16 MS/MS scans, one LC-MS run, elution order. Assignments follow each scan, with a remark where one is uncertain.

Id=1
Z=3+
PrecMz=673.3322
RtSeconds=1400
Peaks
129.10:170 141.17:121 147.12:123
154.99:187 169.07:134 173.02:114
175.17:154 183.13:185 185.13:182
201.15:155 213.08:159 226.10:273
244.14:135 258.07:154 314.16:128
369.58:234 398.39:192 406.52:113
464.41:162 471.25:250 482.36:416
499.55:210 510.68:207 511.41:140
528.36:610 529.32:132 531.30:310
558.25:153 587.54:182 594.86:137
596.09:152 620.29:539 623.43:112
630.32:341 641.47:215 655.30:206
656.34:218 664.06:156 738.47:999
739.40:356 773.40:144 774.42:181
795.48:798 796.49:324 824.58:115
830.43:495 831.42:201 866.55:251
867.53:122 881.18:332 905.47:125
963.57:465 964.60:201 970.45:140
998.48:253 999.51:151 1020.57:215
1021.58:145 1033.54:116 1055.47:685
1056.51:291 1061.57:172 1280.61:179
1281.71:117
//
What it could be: {"[Carbamyl]-NGDRGETGPAGPAGPIGPAGAR": 0.30}
What each peak is:
mz,ion
738.47,y8
795.48,y9
1055.47,b11
528.36,y6
830.43,b8
963.57,y11
482.36,y11^2
739.40,y8 M+1
796.49,y9 M+1
1056.51,b11 M+1
998.48,b10
866.55,y10
471.25,y5
641.47,y7
1020.57,y12
510.68,y12^2
655.30,b6-NH3
831.42,b8 M+1
964.60,y11 M+1
398.39,y9^2
774.42,b17^2
1280.61,b14
464.41,b9^2
175.17,y1
999.51,b10 M+1
1021.58,y12 M+1
773.40,b7
970.45,a10
594.86,y14^2
529.32,y6 M+1
867.53,y10 M+1
1281.71,b14 M+1
623.43,y15^2 or y7-H2O

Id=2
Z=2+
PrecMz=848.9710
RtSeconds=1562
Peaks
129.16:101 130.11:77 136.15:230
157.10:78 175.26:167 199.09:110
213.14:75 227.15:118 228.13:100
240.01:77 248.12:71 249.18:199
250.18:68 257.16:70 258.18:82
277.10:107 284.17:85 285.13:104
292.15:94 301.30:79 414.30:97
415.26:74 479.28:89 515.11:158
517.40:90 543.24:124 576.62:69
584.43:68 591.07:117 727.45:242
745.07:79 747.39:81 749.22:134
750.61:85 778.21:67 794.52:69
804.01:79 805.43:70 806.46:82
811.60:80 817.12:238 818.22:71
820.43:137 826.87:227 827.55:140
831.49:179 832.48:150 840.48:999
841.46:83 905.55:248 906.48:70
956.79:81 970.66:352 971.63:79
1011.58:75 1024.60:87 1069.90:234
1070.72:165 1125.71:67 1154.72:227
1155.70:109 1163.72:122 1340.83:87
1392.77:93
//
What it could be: {"RTVPTGDLALRPGTVSG": 0.99}
Chemical formula: C72H125N23O24
Bonds covered: 6 of 16
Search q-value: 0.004
From protein: Periaxin (Prx, O55103)
What each peak is:
mz,ion
970.66,y10
727.45,b7
1163.72,b11-NH3
591.07,b11^2
129.16,a1
517.40,y6
1340.83,y14
1024.60,b10
258.18,b2
811.60,b16^2
971.63,y10 M+1
240.01,b2-H2O
584.43,a6
1125.71,y12-NH3

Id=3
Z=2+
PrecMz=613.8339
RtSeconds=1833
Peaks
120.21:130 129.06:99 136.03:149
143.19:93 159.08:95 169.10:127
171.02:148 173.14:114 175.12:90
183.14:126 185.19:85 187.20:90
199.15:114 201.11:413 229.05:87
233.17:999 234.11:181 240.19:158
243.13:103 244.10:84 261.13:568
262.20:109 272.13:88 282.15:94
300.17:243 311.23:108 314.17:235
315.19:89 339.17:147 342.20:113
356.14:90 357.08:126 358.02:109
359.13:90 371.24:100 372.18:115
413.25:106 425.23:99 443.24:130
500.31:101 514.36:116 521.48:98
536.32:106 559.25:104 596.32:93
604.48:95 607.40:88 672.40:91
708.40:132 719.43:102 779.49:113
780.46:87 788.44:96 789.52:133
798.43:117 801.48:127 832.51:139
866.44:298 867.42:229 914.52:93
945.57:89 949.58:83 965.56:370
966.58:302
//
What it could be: {"FIVSATAFQNK with an M+1 precursor": 0.99}
Chemical formula: C57H88N14O16
Bonds covered: 6 of 10
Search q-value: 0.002
From protein: Rho guanine nucleotide exchange factor 10 (Arhgef10, Q8C033)
What each peak is:
mz,ion
233.17,a2
261.13,y2 or b2
965.56,y9
866.44,y8
708.40,y6
372.18,y3-NH3
342.20,b3-H2O
779.49,y7
536.32,y4
243.13,b2-H2O or y2-H2O
500.31,b5-H2O
371.24,y3-H2O
604.48,precursor-H2O^2
672.40,b7-H2O
607.40,y5

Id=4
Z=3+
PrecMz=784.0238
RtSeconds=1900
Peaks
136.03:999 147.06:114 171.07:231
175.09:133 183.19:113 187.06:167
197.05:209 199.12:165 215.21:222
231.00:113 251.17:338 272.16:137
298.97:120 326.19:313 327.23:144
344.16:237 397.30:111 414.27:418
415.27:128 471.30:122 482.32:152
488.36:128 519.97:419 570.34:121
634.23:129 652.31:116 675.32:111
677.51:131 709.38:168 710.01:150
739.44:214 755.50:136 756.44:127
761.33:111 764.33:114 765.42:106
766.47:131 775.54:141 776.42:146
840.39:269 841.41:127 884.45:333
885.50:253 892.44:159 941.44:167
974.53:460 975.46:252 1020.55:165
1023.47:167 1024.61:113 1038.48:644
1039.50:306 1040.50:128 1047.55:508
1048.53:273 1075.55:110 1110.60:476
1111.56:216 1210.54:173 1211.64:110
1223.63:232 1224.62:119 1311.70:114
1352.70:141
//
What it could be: {"LHYPIMEYYTPTTSSENM[Oxidation]R with an M+1 precursor": 0.99}
Chemical formula: C103H153N25O34S2
Bonds covered: 11 of 18
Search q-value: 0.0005
From protein: Dystrophin-related protein 2 (Drp2, Q05AA6)
What each peak is:
mz,ion
136.03,Y immonium
1038.48,y9
1047.55,b8
519.97,y9^2
414.27,b3
251.17,b2
884.45,b7
1039.50,y9 M+1
1048.53,b8 M+1
840.39,y7
739.44,y6
1210.54,b9
941.44,y8
755.50,b6 or b12^2
175.09,y1
415.27,b3 M+1
841.41,y7 M+1
471.30,y8^2
570.34,y10^2
652.31,y5
1311.70,b10
1211.64,b9 M+1

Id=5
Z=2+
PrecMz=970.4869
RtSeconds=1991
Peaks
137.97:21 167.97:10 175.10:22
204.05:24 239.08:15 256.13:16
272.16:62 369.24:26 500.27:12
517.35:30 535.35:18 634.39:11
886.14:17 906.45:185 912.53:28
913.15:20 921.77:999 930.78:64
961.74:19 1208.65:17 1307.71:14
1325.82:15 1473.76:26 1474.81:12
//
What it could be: {"VRLPS[Phospho]VGFSETAVPGSTR": 0.85}
Chemical formula: C81H135N24O29P
Bonds covered: 4 of 17
From protein: Periaxin (Prx, O55103)
What each peak is:
mz,ion
921.77,precursor-H3PO4^2
517.35,y5
1473.76,y15-H3PO4
369.24,b3
175.10,y1
535.35,b5-H3PO4
256.13,b2
1325.82,b13-H3PO4
634.39,b6-H3PO4

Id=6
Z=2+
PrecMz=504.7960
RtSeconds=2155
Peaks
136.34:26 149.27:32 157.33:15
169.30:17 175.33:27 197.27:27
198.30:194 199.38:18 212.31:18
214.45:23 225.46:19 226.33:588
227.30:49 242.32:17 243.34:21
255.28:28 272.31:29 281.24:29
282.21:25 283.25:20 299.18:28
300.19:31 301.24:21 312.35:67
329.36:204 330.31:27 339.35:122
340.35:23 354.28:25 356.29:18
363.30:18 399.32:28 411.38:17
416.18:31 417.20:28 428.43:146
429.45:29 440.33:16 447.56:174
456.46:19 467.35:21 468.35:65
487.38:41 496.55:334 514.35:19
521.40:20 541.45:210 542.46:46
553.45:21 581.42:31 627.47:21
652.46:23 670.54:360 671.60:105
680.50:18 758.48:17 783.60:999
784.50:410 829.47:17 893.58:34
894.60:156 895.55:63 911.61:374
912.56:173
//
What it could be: {"PQIELVGPR": 0.50, "PQLELVGPR": 0.50}
I/L variants: identical fragment masses.
What each peak is, assuming the first:
mz,ion
783.60,y7
226.33,b2
784.50,y7 M+1
911.61,y8
670.54,y6
541.45,y5
329.36,y3
198.30,a2
447.56,y8-H2O^2
912.56,y8 M+1
894.60,y8-NH3
428.43,y4
339.35,b3
671.60,y6 M+1
312.35,y3-NH3
468.35,b4
895.55,y8-NH3 M+1
542.46,y5 M+1
893.58,y8-H2O
581.42,b5
272.31,y2
429.45,y4 M+1
255.28,y2-NH3
175.33,y1
553.45,a5
680.50,b6

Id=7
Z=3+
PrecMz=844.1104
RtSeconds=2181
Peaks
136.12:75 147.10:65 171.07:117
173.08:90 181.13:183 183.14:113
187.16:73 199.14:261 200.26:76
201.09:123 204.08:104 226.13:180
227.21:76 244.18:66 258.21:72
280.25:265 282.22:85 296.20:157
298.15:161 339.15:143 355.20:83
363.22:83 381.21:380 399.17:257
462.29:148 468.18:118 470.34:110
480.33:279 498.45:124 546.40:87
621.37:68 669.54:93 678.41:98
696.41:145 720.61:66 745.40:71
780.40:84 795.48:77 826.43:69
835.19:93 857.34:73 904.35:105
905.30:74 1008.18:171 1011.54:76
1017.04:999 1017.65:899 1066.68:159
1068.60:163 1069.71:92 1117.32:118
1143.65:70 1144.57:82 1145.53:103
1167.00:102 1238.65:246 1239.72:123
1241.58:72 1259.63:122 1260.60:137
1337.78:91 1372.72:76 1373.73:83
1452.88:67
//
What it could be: {"PTVTVPQLELDVGLGHEAQAGEAAK": 0.99}
Chemical formula: C110H180N30O38
Bonds covered: 13 of 24
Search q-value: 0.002
From protein: Periaxin (Prx, O55103)
What each peak is:
mz,ion
1017.04,y20^2
381.21,b4-H2O
480.33,b5-H2O
280.25,b3-H2O
199.14,b2
399.17,b4
1238.65,y13
181.13,b2-H2O
1008.18,y20-H2O^2
1068.60,y11
298.15,b3
1066.68,y21^2
498.45,b5
201.09,y2-NH3
1239.72,y13 M+1
1117.32,y22^2
171.07,a2
470.34,a5
904.35,y18^2
1167.00,y23^2
678.41,y20^3
669.54,y14^2
1069.71,y11 M+1
1337.78,y14
546.40,y6
1011.54,y10
857.34,y9-NH3
745.40,y8
1452.88,y15
147.10,y1

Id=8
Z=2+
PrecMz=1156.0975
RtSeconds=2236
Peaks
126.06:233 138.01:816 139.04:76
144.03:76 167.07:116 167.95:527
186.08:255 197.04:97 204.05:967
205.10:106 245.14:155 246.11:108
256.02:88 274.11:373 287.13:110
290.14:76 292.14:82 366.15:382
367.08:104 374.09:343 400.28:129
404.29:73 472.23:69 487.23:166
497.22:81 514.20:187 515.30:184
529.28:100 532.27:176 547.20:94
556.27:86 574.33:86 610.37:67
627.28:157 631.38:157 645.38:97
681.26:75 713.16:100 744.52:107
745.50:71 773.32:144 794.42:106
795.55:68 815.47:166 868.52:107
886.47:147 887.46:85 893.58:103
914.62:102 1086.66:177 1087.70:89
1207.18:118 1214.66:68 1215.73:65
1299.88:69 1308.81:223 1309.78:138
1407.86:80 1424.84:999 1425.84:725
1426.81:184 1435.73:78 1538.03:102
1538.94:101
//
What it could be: {"DEELSAQLPLQGDVALVQQEK with an M+1 precursor": 0.99}
Chemical formula: C99H164N26O37
Bonds covered: 15 of 20
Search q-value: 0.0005
What each peak is:
mz,ion
1424.84,y13
1425.84,y13 M+1
374.09,b3
514.20,y4-H2O
1086.66,y10
532.27,y4
487.23,b4
815.47,y7
627.28,b6-H2O
631.38,y5
245.14,b2
886.47,b8
773.32,b7
744.52,y6
868.52,b8-H2O
1538.03,y14
914.62,y8
1538.94,y14 M+1
713.16,y13^2
645.38,b6
1087.70,y10 M+1
556.27,b5-H2O
574.33,b5
887.46,b8 M+1
1407.86,y13-NH3
404.29,y3
1214.66,y11
1215.73,y11 M+1

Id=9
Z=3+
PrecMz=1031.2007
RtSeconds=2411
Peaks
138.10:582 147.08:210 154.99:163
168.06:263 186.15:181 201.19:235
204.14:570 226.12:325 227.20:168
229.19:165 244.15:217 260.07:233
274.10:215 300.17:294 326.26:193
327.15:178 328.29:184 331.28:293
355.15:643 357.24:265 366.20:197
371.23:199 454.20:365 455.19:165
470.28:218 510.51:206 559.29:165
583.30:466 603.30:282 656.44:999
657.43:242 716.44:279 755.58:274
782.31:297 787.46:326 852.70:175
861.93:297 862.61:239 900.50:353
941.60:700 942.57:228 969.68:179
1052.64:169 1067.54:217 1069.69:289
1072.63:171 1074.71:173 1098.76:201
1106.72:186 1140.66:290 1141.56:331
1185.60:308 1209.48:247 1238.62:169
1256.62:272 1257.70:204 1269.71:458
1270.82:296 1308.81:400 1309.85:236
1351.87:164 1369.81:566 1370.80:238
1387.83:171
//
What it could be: {"LDVAAPSM[Oxidation]GVDLALPGAEVEAQGEVPEVALK": 0.75, "LDVAAP[Oxidation]SMGVDLALPGAEVEAQGEVPEVALK": 0.25}
The peaks do not settle the modification site.
From protein: Periaxin (Prx, O55103)
What each peak is, assuming the first:
mz,ion
656.44,y6
941.60,y9
1369.81,b14
1269.71,y12
1185.60,b12
861.93,y17^2
1270.82,y12 M+1
300.17,a3
331.28,y3
1140.66,y11
1069.69,y10
755.58,y7
1256.62,b13
657.43,y6 M+1
862.61,b18^2
1370.80,b14 M+1
201.19,a2
942.57,y9 M+1
470.28,b5
147.08,y1
1257.70,b13 M+1
371.23,a4
328.29,b3
1072.63,b11
1052.64,y10-NH3
1238.62,b13-H2O
229.19,b2
559.29,y5

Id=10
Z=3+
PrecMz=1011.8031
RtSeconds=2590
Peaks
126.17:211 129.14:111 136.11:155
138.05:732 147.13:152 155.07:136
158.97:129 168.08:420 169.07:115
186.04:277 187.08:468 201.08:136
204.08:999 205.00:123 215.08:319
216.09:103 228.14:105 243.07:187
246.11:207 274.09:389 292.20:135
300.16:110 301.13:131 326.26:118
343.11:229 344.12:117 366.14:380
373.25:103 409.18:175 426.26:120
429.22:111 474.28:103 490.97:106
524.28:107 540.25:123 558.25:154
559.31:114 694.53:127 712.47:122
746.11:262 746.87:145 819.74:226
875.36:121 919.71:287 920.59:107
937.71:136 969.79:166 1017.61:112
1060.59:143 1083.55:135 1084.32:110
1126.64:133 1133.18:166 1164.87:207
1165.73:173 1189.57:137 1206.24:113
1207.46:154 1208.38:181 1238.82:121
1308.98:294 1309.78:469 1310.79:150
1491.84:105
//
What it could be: {"DVQNTFYDIVAEFGPM[Oxidation]EHTQAVDYVK with an M+1 precursor": 0.40, "DVQNTFYDIVAEFGPM[Oxidation]EHTQ[Deamidated]AVDYVK": 0.10}
Deamidation and a 13C precursor both add about 1 Da.
What each peak is, assuming the first:
mz,ion
187.08,a2
215.08,b2
919.71,y16^2
746.11,y13^2
343.11,b3
1164.87,y20^2
246.11,y2
409.18,y3
136.11,Y immonium
558.25,b5
147.13,y1
1060.59,y9
1189.57,y10
540.25,b5-H2O
429.22,a4
129.14,y1-H2O
524.28,y4
228.14,y2-H2O

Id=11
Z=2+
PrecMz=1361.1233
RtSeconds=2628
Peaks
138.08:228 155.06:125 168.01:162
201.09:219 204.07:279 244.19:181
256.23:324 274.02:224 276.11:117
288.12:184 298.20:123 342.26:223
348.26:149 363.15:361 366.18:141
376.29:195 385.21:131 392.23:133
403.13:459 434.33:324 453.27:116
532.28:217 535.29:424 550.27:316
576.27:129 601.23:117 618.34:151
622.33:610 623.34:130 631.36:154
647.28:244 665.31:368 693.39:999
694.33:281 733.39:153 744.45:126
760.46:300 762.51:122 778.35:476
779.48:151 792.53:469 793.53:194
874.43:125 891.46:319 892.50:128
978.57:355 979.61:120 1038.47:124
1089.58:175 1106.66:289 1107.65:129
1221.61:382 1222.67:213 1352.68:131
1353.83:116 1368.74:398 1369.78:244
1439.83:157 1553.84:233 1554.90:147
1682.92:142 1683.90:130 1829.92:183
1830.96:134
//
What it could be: {"DSAEFDLLFENAFDQWVASTASEK with an M+1 precursor": 0.99}
Chemical formula: C122H174N28O43
Bonds covered: 20 of 23
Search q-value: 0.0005
From protein: Syntaxin-binding protein 6 (Stxbp6, Q8R3T5)
What each peak is:
mz,ion
693.39,y7
622.33,y6
778.35,b7
792.53,y8
403.13,b4
535.29,y5
1368.74,y12
1221.61,y11
665.31,b6
363.15,y3
978.57,y9
256.23,b3-H2O
434.33,y4
891.46,b8
550.27,b5
760.46,b7-H2O
1106.66,y10
694.33,y7 M+1
647.28,b6-H2O
1369.78,y12 M+1
1553.84,y14
274.02,b3
532.28,b5-H2O
1222.67,y11 M+1
793.53,y8 M+1
1829.92,y16
1089.58,y10-NH3
1439.83,y13
779.48,b7 M+1
1554.90,y14 M+1
1682.92,y15
1830.96,y16 M+1
385.21,b4-H2O
1352.68,b12
623.34,y6 M+1
1683.90,y15 M+1
1107.65,y10 M+1
892.50,b8 M+1
874.43,b8-NH3
1038.47,b9
979.61,y9 M+1
276.11,y2
1353.83,b12 M+1

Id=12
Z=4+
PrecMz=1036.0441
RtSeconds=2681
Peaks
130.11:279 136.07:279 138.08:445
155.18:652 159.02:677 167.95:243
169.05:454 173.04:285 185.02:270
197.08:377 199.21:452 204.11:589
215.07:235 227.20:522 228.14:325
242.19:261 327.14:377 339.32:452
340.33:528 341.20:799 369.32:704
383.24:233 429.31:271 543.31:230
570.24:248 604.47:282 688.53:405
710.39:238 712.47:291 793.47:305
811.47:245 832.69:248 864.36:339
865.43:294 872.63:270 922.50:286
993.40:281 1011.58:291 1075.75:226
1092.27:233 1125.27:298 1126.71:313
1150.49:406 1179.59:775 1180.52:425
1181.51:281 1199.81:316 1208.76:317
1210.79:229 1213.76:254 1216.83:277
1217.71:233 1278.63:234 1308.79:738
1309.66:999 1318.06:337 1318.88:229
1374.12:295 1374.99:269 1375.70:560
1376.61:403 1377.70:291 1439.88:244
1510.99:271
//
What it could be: {"AIVDGNLKLILGLVWTLILHYSISMPVWEDEGDDDAK with an M+2 precursor": 0.90}
Chemical formula: C190H296N44O57S
Bonds covered: 11 of 36
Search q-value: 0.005
From protein: Filamin-B (Flnb, Q80X90)
What each peak is:
mz,ion
1179.59,y10
159.02,W immonium
1375.70,y12
1180.52,y10 M+1
688.53,y12^2
1376.61,y12 M+1
864.36,y8
793.47,b8-H2O
1374.12,b25-H2O^2
922.50,b25^3
604.47,b12^2
993.40,y9
136.07,Y immonium
130.11,y1-NH3
185.02,b2
570.24,b6
811.47,b8
710.39,b14^2
1278.63,y11
1092.27,b20^2

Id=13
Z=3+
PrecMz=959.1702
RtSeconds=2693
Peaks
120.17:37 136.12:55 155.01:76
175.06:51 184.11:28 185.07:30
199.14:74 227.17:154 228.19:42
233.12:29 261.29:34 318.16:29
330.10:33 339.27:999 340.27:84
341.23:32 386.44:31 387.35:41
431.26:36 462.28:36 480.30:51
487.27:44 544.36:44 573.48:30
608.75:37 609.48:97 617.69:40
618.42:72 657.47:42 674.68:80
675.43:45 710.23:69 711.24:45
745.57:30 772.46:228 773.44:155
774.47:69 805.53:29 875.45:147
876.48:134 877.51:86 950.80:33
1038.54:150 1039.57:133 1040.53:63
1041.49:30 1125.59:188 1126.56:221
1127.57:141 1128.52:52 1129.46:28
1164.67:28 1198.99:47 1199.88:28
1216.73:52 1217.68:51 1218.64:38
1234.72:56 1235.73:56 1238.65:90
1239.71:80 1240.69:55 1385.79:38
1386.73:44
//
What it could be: {"ILIFGLFEETALAAFLSYCPGMGAALR with an M+1 precursor": 0.99}
Chemical formula: C135H208N30O35S2
Bonds covered: 13 of 26
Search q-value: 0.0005
From protein: Sodium/potassium-transporting ATPase subunit alpha-1 (Atp1a1, Q8VDN2)
What each peak is:
mz,ion
772.46,y8
1125.59,y11
227.17,b2
1038.54,y10
875.45,y9
1238.65,y12
1239.71,y12 M+1
199.14,a2
618.42,y6
1234.72,b11
136.12,Y immonium
1216.73,b11-H2O
175.06,y1
675.43,y7
544.36,b5
657.47,b6
1385.79,y13
120.17,F immonium
745.57,b14^2

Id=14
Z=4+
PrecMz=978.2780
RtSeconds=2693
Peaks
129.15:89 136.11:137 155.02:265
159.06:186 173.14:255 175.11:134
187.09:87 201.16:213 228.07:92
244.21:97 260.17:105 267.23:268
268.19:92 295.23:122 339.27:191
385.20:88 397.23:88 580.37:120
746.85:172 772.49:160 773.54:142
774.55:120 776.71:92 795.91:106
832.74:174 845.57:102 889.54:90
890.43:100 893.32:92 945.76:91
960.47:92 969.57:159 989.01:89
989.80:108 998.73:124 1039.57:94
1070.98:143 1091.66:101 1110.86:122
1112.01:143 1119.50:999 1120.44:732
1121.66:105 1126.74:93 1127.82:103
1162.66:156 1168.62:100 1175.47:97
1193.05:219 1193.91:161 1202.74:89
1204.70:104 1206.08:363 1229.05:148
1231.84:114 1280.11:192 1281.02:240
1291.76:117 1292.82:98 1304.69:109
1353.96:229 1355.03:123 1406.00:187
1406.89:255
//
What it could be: {"MYPLKPTWWFCAFPYSLLIFVYDEVRKLIIR with an M+2 precursor": 0.90}
Chemical formula: C194H283N41O41S2
Bonds covered: 11 of 30
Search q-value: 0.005
From protein: Sodium/potassium-transporting ATPase subunit alpha-1 (Atp1a1, Q8VDN2)
What each peak is:
mz,ion
1119.50,y18^2
1193.05,y19^2
201.16,y3^2
1280.11,y21^2
159.06,W immonium
832.74,y13^2
1070.98,y17^2
136.11,Y immonium
175.11,y1
295.23,b2
1304.69,y10
945.76,y15^2
989.01,y16^2

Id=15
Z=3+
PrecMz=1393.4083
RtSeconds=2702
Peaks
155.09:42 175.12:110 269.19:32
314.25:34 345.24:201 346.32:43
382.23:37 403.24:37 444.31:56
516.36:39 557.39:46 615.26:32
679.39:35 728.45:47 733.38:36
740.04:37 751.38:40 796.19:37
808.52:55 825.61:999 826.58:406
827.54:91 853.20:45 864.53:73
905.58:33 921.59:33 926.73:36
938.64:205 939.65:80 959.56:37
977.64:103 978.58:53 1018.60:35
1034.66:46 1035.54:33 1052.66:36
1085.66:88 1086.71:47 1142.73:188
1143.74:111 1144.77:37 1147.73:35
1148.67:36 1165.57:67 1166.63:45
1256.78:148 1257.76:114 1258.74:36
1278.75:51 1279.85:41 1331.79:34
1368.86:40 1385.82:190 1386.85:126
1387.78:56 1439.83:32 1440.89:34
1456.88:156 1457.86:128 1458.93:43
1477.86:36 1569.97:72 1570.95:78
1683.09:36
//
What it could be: {"LISMAYGQIGMIQALGGFFSYFVILAENGFLPGNLVGIR with an M+1 precursor": 0.98}
Chemical formula: C197H302N46O50S2
Bonds covered: 22 of 38
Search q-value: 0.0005
From protein: Sodium/potassium-transporting ATPase subunit alpha-3 (Atp1a3, Q6PIC6)
What each peak is:
mz,ion
825.61,y8
826.58,y8 M+1
938.64,y9
345.24,y3
1385.82,y13
1142.73,y11
1456.88,y14
1256.78,y12
1457.86,y14 M+1
1386.85,y13 M+1
1257.76,y12 M+1
1143.74,y11 M+1
175.12,y1
977.64,b9
1085.66,y10
939.65,y9 M+1
1570.95,y15 M+1
864.53,b8
1569.97,y15
1165.57,b11
444.31,y4
808.52,y8-NH3
978.58,b9 M+1
1278.75,b12
728.45,y7
1086.71,y10 M+1
557.39,y5
1166.63,b11 M+1
1279.85,b12 M+1
1368.86,y13-NH3
516.36,b5
959.56,b9-H2O
1683.09,y16
1148.67,b11-NH3
1477.86,b14
679.39,b6
314.25,b3
1440.89,y14-NH3 M+1
921.59,y9-NH3
1439.83,y14-NH3

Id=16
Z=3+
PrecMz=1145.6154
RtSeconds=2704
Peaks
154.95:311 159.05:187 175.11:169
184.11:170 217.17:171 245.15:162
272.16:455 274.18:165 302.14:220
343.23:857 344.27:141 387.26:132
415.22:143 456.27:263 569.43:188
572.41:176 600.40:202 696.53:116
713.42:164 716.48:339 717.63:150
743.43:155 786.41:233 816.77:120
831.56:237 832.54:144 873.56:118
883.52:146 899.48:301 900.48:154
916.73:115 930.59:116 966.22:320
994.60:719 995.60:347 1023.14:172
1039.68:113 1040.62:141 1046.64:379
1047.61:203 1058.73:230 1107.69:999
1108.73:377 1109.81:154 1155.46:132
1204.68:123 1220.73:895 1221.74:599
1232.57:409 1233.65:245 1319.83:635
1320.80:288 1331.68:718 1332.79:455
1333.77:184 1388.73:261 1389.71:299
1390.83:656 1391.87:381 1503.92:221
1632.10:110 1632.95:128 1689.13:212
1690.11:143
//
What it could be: {"NFSNHWIFWVGPFIGGALAVLIYDFILAPR with an M+1 precursor": 0.99}
Chemical formula: C171H241N39O37
Bonds covered: 25 of 29
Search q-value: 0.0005
From protein: Aquaporin-1 (Aqp1, Q02013)
What each peak is:
mz,ion
1107.69,y9
1220.73,y10
343.23,y3
994.60,y8
1331.68,b10
1390.83,y12
1319.83,y11
1221.74,y10 M+1
272.16,y2
1332.79,b10 M+1
1232.57,b9
1391.87,y12 M+1
1046.64,b8
1108.73,y9 M+1
995.60,y8 M+1
716.48,y6
966.22,b17^2
899.48,b7
1320.80,y11 M+1
456.27,y4
1388.73,b11
1233.65,b9 M+1
831.56,y7
786.41,b6
1503.92,y13
1689.13,y16
1047.61,b8 M+1
600.40,b5
569.43,y5
159.05,W immonium
175.11,y1
245.15,b2-NH3
743.43,b12^2
900.48,b7 M+1
717.63,y6 M+1
832.54,y7 M+1
1690.11,y16 M+1
1632.95,b13
816.77,y15^2
873.56,b14^2
930.59,b16^2
1632.10,y15

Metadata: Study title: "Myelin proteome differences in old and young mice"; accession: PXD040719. The origin of the sample is Mus musculus. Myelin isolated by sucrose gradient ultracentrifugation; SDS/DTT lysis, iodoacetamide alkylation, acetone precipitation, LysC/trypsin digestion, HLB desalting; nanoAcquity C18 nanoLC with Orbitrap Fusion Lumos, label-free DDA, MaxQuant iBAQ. Recorded for this sample: strain: C57BL/6J; material: sciatic nerve myelin fraction (pooled nerves); extract: myelin isolated by sucrose gradient ultracentrifugation. Proteins were proteolysed with trypsin. Fragmentation was carried out by HCD, with Orbitrap Fusion Lumos as the instrument. Fragment tolerance: 0.5 m/z.